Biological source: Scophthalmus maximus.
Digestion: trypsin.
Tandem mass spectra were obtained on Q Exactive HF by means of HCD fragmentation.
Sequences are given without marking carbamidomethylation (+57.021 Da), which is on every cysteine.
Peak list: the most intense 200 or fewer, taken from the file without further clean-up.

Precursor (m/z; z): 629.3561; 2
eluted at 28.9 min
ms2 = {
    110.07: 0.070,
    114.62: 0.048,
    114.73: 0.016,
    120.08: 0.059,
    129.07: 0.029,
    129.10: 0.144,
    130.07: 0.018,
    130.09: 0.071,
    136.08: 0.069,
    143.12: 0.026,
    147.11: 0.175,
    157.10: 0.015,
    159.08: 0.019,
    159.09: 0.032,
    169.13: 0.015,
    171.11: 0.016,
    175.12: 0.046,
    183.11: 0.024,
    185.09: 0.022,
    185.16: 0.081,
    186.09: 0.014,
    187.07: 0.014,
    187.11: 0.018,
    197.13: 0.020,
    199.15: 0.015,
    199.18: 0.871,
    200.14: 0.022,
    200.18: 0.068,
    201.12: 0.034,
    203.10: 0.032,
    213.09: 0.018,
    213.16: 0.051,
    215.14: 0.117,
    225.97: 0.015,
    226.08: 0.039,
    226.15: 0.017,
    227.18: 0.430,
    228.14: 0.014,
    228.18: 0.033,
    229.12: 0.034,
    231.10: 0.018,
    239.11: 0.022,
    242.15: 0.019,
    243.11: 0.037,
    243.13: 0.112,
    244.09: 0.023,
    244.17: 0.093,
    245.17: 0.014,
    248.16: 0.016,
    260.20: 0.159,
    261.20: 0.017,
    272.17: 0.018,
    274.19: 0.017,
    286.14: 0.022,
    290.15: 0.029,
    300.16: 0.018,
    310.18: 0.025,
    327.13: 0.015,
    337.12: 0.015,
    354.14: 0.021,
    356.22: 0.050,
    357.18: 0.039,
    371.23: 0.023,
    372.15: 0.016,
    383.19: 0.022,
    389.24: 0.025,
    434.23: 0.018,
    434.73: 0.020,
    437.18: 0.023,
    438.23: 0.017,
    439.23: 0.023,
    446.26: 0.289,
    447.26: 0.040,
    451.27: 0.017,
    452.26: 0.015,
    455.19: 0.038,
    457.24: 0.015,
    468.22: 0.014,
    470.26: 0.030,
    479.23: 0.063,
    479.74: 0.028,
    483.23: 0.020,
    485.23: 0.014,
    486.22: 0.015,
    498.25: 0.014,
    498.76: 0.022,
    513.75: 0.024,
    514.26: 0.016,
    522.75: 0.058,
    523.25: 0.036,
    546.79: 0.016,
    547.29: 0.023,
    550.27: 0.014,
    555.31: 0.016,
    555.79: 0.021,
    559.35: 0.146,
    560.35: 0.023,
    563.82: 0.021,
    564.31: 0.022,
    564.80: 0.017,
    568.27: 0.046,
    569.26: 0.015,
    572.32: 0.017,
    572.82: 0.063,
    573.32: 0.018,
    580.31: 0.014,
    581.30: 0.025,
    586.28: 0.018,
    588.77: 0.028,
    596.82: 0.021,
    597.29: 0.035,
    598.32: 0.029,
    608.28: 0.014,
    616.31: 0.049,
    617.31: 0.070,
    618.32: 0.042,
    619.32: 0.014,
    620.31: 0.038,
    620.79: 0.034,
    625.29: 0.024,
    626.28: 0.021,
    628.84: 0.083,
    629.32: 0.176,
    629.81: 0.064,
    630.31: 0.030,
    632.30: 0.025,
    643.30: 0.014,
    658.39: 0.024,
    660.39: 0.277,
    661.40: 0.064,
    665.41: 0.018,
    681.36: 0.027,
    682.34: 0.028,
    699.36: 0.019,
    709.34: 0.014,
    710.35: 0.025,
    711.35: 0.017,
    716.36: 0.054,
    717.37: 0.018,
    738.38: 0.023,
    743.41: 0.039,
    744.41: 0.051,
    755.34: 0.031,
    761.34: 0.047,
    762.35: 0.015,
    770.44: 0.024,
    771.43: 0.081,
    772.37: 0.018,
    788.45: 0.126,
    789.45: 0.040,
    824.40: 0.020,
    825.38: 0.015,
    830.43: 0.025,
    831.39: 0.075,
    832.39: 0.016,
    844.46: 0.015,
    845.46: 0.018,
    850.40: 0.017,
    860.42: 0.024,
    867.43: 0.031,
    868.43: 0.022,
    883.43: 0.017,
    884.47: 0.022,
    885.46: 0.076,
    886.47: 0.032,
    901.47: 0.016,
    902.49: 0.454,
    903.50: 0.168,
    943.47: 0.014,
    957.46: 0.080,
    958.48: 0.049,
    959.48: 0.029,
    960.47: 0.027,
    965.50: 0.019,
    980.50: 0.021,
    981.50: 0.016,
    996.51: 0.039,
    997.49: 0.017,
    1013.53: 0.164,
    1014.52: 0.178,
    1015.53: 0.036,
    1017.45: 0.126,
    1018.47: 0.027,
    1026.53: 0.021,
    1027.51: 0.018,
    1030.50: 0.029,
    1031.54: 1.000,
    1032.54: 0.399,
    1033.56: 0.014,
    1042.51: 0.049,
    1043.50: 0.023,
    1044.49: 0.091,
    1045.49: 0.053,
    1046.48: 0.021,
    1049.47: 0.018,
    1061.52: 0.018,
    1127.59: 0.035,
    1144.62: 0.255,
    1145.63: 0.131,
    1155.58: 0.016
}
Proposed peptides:
1. ILENQTIGELK - high
Molecular formula: C55H96N14O19
Monoisotopic mass: 1256.6976 Da
Explained intensity: 62%
Backbone bonds with an ion: 10 of 10
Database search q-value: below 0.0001
Observed mass: 1256.698 Da
Interpreted peaks: 1031.54 y9; 199.18 a2; 902.49 y8; 227.18 b2; 1032.54 y9 isotope; 446.26 y4; 660.39 y6; 1144.62 y10; 1014.52 y9-NH3; 147.11 y1; 903.50 y8 isotope; 1013.53 y9-H2O; 260.20 y2; 559.35 y5; 129.10 y1-H2O; 1145.63 y10 isotope; 788.45 y7; 215.14 internal TI; 243.13 internal LE; 771.43 y7-NH3; 885.46 y8-NH3; 130.09 y1-NH3; 200.18 a2 isotope; 661.40 y6 isotope; 572.82 y10 2+; 356.22 b3; 447.26 y4 isotope; 789.45 y7 isotope; 226.08 internal EN-H2O; 357.18 internal LEN; 243.11 internal NQ; 1015.53 y9-NH3 isotope; 1127.59 y10-NH3; 228.18 b2 isotope; 886.47 y8-NH3 isotope; 470.26 b4; 598.32 b5; 682.34 b6-NH3; 681.36 b6-H2O; 143.12 internal IG-CO; 389.24 y3; 770.44 y7-H2O; 560.35 y5 isotope; 244.09 internal EN; 371.23 y3-H2O; 980.50 b9-H2O; 197.13 internal TI-H2O; 699.36 b6; 159.08 internal GE-CO; 573.32 y10 2+ isotope; 300.16 internal IGE; 261.20 y2 isotope; 171.11 internal IG; 981.50 b9-H2O isotope; 372.15 internal ENQ; 457.24 internal NQTI; 187.07 internal GE; 485.23 internal LENQ; 580.31 b5-H2O